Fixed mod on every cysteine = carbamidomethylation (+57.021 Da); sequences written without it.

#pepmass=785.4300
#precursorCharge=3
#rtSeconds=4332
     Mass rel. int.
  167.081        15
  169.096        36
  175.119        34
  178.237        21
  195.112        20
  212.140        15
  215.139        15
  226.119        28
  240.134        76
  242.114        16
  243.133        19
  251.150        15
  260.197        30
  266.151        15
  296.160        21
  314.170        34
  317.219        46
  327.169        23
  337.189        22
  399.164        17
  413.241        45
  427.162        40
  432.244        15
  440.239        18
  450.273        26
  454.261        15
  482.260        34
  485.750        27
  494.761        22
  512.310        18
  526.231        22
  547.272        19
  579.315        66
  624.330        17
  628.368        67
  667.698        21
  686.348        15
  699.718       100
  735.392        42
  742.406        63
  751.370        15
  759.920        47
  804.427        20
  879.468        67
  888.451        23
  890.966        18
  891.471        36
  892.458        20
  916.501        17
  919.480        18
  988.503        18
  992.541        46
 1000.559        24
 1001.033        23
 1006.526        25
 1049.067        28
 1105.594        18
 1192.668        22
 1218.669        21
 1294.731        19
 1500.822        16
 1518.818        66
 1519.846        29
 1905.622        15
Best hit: GSLPPAALEPQTTVIHNPVDGIK (secure)
PTMs: none | Elemental formula: C105H172N28O33 | Monoisotopic mass: 2353.2642 Da | Mass error: +1.7 ppm | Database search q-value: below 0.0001 | Species: Mus musculus | Measured neutral mass: 2353.268 Da | Order not fixed by the main ion series: G1-S2, P5-A6, A7-E9, P10-T12, T13-V14, P18-V19, I22-K23
Ion assignments:
  260.197 y(2)
  317.219 y(3)
  432.244 y(4)
  628.368 y(6)
  742.406 y(7)
  879.468 y(8)
  440.239 y(8)(2+)
  992.541 y(9)
  1192.668 y(11)
  1518.818 y(14)
  759.920 y(14)(2+)
  916.501 y(17)(2+)
  1000.559 y(19)(2+)
  1049.067 y(20)(2+)
  699.718 y(20)(3+)
  1105.594 y(21)(2+)
  1500.822 y(14)-H2O
  240.134 b(3)-H2O
  337.189 b(4)-H2O
  266.151 internal PPA
  296.160 internal ALE-H2O
  314.170 internal ALE
  450.273 internal PPAAL
  482.260 internal PAALE
  579.315 internal PPAALE

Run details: Species of origin: Mus musculus. The sample: strain: C57; material: sensorimotor cortex homogenate; treatment: alpha-synuclein preformed fibrils; time: 3 months post-injection; extract: phosphopeptide enrichment (PolyMAC). enzyme=trypsin. Instrument: Orbitrap Fusion Lumos; fragmentation: HCD.